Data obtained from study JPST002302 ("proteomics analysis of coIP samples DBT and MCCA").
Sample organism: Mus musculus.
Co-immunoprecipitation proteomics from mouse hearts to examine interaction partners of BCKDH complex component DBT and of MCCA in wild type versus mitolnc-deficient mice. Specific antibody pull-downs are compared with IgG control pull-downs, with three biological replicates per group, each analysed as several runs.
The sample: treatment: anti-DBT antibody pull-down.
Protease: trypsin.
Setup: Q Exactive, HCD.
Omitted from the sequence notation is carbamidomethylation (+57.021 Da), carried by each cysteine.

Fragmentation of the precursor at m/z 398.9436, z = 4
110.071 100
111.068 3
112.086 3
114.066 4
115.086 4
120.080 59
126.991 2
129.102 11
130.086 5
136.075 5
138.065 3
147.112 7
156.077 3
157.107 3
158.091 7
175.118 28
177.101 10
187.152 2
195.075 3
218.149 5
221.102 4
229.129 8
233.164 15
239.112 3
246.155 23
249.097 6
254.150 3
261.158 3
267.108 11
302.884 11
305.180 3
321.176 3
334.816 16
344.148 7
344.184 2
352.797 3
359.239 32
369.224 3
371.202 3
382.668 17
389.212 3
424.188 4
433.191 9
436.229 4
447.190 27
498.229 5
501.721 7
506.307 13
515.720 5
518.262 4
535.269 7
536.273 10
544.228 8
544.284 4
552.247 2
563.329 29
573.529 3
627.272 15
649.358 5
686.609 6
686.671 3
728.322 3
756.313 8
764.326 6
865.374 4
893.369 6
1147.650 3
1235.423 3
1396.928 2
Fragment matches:
Imm-H	110.071
Imm-R-NH3	112.086
Imm-F	120.080
y(1)-H2O	157.107
y(1)-NH3	158.091
y(1)	175.118
y(2)-NH3	229.129
int(FI-CO)	233.164
a(2)	239.112
y(2)	246.155
b(2)-H2O	249.097
int(FI)	261.158
b(2)	267.108
b(8)³⁺	344.148
y(3)	359.239
b(6)²⁺	382.668
b(7)²⁺	447.190
int(ERPD)	498.229
y(4)	506.307
b(8)²⁺	515.720
b(9)²⁺	544.228
b(4)	552.247
y(5)	563.329
b(6)	764.326
a(7)	865.374
b(7)	893.369
Candidate: HEERPDEHGFIAR
Match probability: 99%
PTMs: none | Formula: C68H101N23O22 | Mass error: -2.4 ppm | Explained intensity: 66% | Cleavages seen: 9 of 12 | Protein match: Heat shock protein beta-6 (Hspb6, Q5EBG6) | Protein positions: 103-115 | Protein's organism: Mus musculus | Precursor neutral mass: 1591.745 Da